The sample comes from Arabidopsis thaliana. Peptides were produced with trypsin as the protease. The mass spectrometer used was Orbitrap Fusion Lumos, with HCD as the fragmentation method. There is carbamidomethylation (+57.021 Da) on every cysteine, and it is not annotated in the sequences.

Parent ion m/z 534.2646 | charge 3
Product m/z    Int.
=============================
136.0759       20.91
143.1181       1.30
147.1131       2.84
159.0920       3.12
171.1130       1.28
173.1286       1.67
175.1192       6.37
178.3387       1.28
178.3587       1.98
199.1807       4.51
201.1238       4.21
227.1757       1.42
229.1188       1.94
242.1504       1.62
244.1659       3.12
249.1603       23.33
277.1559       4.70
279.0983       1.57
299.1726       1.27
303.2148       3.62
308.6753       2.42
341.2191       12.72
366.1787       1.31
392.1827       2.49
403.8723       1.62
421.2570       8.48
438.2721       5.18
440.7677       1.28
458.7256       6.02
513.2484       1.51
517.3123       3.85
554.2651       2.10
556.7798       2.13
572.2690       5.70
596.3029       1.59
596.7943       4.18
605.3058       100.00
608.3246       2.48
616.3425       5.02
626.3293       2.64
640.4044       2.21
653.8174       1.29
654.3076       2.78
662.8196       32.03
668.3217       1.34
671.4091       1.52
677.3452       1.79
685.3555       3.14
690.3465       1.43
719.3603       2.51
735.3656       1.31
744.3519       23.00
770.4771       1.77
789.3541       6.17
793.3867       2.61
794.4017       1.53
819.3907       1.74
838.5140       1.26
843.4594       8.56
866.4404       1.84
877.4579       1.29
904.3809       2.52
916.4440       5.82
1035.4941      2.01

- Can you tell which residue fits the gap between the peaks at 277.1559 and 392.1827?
  Observed 115.0268, residue mass 115.0269, matched to aspartate (D).

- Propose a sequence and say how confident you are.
  LYDPYREGADFVR (near certain)

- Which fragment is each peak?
  * 136.0759 = immonium Y
* 175.1192 = y1+
* 249.1603 = a2+
* 277.1559 = b2+
* 279.0983 = int. YD
* 392.1827 = b3+
* 403.8723 = y10+++
* 421.2570 = y3+
* 556.7798 = y9++
* 596.3029 = y10-H2O++
* 596.7943 = y10-NH3++
* 605.3058 = y10++
* 653.8174 = y11-H2O++
* 654.3076 = y11-NH3++
* 662.8196 = y11++
* 744.3519 = y12++
* 793.3867 = y7+